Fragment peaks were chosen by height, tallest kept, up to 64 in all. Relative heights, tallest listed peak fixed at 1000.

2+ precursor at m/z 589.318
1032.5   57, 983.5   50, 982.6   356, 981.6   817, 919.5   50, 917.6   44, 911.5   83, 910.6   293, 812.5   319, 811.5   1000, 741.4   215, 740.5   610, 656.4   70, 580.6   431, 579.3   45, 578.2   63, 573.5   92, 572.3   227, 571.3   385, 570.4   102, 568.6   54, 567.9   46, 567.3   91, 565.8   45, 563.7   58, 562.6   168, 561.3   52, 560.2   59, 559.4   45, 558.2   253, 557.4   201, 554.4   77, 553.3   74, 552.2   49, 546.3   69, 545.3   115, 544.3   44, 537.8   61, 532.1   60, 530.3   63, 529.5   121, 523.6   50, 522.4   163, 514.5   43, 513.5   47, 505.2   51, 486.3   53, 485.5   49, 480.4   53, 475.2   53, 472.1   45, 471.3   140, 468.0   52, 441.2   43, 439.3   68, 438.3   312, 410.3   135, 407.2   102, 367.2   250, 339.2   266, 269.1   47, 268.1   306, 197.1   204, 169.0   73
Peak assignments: [(407.2, "y3"), (522.4, "y4"), (740.5, "y6"), (811.5, "y7"), (910.6, "y8"), (981.6, "y9"), (197.1, "b2"), (268.1, "b3"), (367.2, "b4"), (438.3, "b5"), (656.4, "b7"), (567.3, "b6-H2O"), (339.2, "a4"), (410.3, "a5"), (557.4, "a6"), (580.6, "parent-H2O++"), (439.3, "b5 M+1"), (741.4, "y6 M+1"), (812.5, "y7 M+1"), (911.5, "y8 M+1"), (982.6, "y9 M+1")]
Leading candidate: PVAVAFADM[Oxidation]LK (prob. 99%)
Modified residues: oxidation on M9; Bond coverage: 6 of 10; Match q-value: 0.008; From protein: Tropomodulin-3 (Tmod3, Q9JHJ0); Observed mass: 1176.621 Da; Termini: one end was not made by the enzyme; Order taken from the database: P1-V2, F6-A7, M9-K11

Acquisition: Sample from Mus musculus. Sample details: strain: Neuro2A; material: cells; extract: anti-FLAG immunoprecipitate, SDS-PAGE separated. Proteins were subjected to digestion with trypsin. Which instrument? LTQ Orbitrap. Fragments were measured at unit resolution, so match them within 0.5 m/z.